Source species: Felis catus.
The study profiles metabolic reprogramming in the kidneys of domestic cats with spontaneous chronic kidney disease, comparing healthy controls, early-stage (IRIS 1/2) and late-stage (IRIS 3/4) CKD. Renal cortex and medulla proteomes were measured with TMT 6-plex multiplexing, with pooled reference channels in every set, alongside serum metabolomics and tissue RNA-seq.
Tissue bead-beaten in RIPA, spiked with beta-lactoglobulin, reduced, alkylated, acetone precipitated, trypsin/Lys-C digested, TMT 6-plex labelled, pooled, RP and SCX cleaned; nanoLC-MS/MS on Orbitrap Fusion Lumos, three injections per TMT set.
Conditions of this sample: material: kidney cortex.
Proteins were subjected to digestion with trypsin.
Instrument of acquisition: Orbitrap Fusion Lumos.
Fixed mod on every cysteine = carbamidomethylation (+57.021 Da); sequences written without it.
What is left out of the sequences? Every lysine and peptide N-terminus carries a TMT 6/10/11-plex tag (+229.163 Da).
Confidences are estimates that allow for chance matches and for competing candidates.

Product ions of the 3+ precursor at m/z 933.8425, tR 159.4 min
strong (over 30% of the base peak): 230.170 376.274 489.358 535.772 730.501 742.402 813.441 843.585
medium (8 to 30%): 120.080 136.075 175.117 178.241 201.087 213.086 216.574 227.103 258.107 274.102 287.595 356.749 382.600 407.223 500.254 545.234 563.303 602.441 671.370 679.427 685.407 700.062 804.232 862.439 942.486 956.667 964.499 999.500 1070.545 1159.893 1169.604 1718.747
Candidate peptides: {"QGAGGAAAEGAVDETEAEIIQLLK": "99%"}
Modified residues: only the fixed ones | Error: -0.4 ppm | Share of listed intensity explained: 62% | Cleavages seen: 13 of 23 | Organism: Felis catus | Neutral mass: 2798.506 Da
Assigned peaks:
376.27 → y1 +K
489.36 → y2 +L
602.44 → y3 +L
730.50 → y4 +Q
843.59 → y5 +I
956.67 → y6 +I
671.37 → b6
742.40 → b7 +A
813.44 → b8 +A
942.49 → b9 +E
999.50 → b10 +G
1070.55 → b11 +A
1169.60 → b12 +V
685.41 → y10-NH3^2
201.09 → AE internal
258.11 → AEG internal
230.17 → intact tag